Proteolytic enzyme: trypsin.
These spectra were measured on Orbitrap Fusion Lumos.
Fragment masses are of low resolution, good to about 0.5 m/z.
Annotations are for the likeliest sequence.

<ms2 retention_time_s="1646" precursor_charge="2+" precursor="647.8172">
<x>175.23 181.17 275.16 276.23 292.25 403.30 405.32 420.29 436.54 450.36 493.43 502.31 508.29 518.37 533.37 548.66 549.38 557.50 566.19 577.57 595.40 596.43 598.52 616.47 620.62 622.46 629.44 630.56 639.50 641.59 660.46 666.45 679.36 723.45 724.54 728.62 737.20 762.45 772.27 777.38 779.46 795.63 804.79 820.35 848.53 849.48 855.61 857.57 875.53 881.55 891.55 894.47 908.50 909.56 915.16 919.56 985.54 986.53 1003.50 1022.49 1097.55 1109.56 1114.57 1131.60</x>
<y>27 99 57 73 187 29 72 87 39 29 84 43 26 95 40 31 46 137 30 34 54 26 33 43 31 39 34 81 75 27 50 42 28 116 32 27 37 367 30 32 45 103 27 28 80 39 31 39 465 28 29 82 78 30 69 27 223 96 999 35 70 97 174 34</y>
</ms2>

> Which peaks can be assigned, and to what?
y1 175.23, b2-NH3 275.16, y2 276.23, b2 292.25, b3-NH3 403.30, y3 405.32, b3 420.29, y8-H2O++ 493.43, y8++ 502.31, y4 518.37, b4 533.37, y9-H2O++ 557.50, y5-H2O 629.44, y6 762.45, b6 777.38, y7-H2O 857.57, y7 875.53, y8-H2O 985.54, y8 1003.50, y9-NH3 1114.57, y9 1131.60

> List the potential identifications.
1) YQQLDEIETR: near certain, 99%

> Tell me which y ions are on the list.
y1, y2, y3, y4, y6, y7, y8 and y9.

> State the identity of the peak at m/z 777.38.
The identity of the m/z 777.38 peak is b6: the first 6 residues (YQQLDE), charge 1+.

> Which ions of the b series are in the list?
b2, b3, b4 and b6.